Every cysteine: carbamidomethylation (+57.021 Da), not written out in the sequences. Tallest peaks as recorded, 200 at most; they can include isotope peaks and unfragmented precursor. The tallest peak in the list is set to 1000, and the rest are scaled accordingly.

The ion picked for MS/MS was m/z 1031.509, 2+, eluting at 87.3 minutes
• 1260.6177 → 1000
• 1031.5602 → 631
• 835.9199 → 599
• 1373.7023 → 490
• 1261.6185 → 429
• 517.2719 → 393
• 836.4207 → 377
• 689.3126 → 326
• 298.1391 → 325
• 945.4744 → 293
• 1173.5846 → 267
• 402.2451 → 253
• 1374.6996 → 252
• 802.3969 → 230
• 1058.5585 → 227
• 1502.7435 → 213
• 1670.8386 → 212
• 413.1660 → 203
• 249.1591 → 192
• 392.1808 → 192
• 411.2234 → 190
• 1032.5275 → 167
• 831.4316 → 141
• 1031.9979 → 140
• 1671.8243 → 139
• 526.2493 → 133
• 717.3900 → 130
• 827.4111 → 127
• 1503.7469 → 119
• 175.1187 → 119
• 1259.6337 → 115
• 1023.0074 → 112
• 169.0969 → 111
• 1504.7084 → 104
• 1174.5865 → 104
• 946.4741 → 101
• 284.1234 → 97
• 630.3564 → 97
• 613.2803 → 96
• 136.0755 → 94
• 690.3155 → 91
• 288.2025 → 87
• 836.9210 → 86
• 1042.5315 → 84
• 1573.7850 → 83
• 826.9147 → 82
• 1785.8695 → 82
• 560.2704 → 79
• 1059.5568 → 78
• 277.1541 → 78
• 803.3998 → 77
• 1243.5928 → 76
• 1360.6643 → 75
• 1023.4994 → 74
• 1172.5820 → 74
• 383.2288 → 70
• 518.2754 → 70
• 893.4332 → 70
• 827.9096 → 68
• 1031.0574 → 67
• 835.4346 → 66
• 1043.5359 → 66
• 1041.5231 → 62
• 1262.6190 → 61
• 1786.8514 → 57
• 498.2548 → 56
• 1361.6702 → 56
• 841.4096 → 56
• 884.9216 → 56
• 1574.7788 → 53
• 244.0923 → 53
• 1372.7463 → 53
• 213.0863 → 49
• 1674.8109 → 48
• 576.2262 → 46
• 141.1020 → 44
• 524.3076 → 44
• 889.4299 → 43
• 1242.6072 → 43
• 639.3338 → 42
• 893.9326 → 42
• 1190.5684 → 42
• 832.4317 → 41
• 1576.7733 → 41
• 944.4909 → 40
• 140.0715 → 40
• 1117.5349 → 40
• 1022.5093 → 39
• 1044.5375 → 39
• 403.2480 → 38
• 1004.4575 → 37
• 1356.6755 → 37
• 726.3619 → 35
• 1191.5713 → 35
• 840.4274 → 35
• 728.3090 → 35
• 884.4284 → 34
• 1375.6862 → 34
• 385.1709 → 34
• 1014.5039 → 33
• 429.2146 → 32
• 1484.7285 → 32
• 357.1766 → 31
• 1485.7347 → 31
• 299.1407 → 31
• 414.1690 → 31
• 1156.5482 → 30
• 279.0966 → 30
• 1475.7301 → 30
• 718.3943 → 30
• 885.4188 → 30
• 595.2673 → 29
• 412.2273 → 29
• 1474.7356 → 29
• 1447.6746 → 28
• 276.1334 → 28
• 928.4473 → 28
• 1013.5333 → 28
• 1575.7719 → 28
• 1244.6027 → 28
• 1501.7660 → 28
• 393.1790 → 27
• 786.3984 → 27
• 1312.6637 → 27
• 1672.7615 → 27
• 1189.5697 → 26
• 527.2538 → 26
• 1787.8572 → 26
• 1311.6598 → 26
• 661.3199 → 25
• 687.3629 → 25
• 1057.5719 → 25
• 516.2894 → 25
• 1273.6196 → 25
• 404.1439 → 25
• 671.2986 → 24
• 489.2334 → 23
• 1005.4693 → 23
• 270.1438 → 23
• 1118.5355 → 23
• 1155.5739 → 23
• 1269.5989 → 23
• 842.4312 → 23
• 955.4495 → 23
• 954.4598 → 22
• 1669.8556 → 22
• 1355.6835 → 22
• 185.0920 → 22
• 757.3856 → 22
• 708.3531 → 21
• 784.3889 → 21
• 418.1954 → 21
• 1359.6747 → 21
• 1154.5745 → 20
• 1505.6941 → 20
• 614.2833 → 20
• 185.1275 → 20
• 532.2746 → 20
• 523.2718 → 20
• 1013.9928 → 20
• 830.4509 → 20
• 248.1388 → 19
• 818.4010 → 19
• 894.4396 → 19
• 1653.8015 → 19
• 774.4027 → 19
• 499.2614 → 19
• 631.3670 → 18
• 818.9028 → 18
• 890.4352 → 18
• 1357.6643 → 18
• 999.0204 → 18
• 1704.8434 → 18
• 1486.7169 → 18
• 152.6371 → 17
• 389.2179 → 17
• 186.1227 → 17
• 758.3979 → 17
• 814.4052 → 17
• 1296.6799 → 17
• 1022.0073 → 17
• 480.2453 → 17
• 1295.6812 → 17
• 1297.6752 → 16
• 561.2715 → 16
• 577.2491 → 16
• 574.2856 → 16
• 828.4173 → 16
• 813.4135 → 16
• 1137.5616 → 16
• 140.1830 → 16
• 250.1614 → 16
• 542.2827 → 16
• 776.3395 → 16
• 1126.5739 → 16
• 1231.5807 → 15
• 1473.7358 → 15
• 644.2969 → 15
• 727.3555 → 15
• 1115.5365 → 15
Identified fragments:
y1+ +R: 175.1187
y2+ +L: 288.2025
y3+ +N: 402.2451
y4+ +N(+0.98): 517.2719
y5+ +I: 630.3564
y6+ +S: 717.3900
y7+ +N: 831.4316
y8+ +N: 945.4744
y9+ +L: 1058.5585
y10+ +D: 1173.5846
y11+ +S: 1260.6177
y12+ +I: 1373.7023
y13+ +E: 1502.7435
y14+ +A: 1573.7850
y15+ +P: 1670.8386
y15++: 835.9199
y16+ +D: 1785.8695
y16++: 893.4332
b2+ +LY: 277.1541
b3+ +D: 392.1808
b4+ +P: 489.2334
b5+ +A: 560.2704
b6+ +E: 689.3126
b7+ +I: 802.3969
b8+ +S: 889.4299
b9+ +D: 1004.4575
b10+ +L: 1117.5349
b11+ +N: 1231.5807
y4-H2O+: 499.2614
y7-H2O+: 813.4135
y7-NH3+: 814.4052
y8-NH3+: 928.4473
y9-NH3+: 1041.5231
y10-H2O+: 1155.5739
y10-NH3+: 1156.5482
y11-H2O+: 1242.6072
y11-NH3+: 1243.5928
y12-H2O+: 1355.6835
y12-NH3+: 1356.6755
y13-H2O+: 1484.7285
y15-NH3+: 1653.8015
y15-H2O++: 826.9147
y15-NH3++: 827.4111
y16-H2O++: 884.4284
y16-NH3++: 884.9216
b6-H2O+: 671.2986
b7-H2O+: 784.3889
a2+: 249.1591
a5+: 532.2746
a6+: 661.3199
a7+: 774.4027
parent-H2O++: 1022.5093
int(PA-CO): 141.1020
int(PA): 169.0969
int(DP-CO): 185.0920
int(DP): 213.0863
int(YD): 279.0966
int(DPA): 284.1234
int(PAE): 298.1391
int(PAEI): 411.2234
int(DPAE): 413.1660
int(PAEIS): 498.2548
int(PAEISD): 613.2803
Y immonium: 136.0755
a2+ M+1: 250.1614
int(PAE) M+1: 299.1407
y3+ M+1: 403.2480
int(PAEI) M+1: 412.2273
int(DPAE) M+1: 414.1690
y4+ M+1: 518.2754
b5+ M+1: 561.2715
int(PAEISD) M+1: 614.2833
b6+ M+1: 690.3155
y6+ M+1: 718.3943
b7+ M+1: 803.3998
y15-NH3++ M+1: 827.9096
y15-NH3++ M+2: 828.4173
y7+ M+1: 832.4317
y15++ M+1: 836.4207
y15++ M+2: 836.9210
y16-NH3++ M+1: 885.4188
b8+ M+1: 890.4352
y16++ M+1: 893.9326
y16++ M+2: 894.4396
y8+ M+1: 946.4741
b9+ M+1: 1005.4693
y9+ M+1: 1059.5568
b10+ M+1: 1118.5355
y10+ M+1: 1174.5865
y11-NH3+ M+1: 1244.6027
y11+ M+1: 1261.6185
y11+ M+2: 1262.6190
y12+ M+1: 1374.6996
y13-H2O+ M+1: 1485.7347
y13+ M+1: 1503.7469
y14+ M+1: 1574.7788
y14+ M+2: 1575.7719
y14+ M+3: 1576.7733
Call: LYDPAEISDLNNSIN(+0.98)NLR
ID confidence: 0.98
Other possibilities: none
Modified residues: deamidation on N15 | Theoretical neutral mass: 2061.0015 Da | Explained intensity: 71% | Backbone bonds with an ion: 16 of 17 | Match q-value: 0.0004

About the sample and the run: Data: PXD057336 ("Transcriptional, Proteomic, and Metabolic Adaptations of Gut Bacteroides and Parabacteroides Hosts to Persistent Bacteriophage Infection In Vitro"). Pellets and lyophilized supernatants were lysed in SDS/TEAB, reduced with DTT, alkylated with IAA and trypsin-digested on S-Trap columns. 1D nanoLC-MS/MS ran on a 75 cm C18 column with a 140 min gradient on an Orbitrap Exploris 480, top-15 DDA. Digestion: trypsin. Peptides were fragmented with HCD and the spectra were recorded on Orbitrap Exploris 480.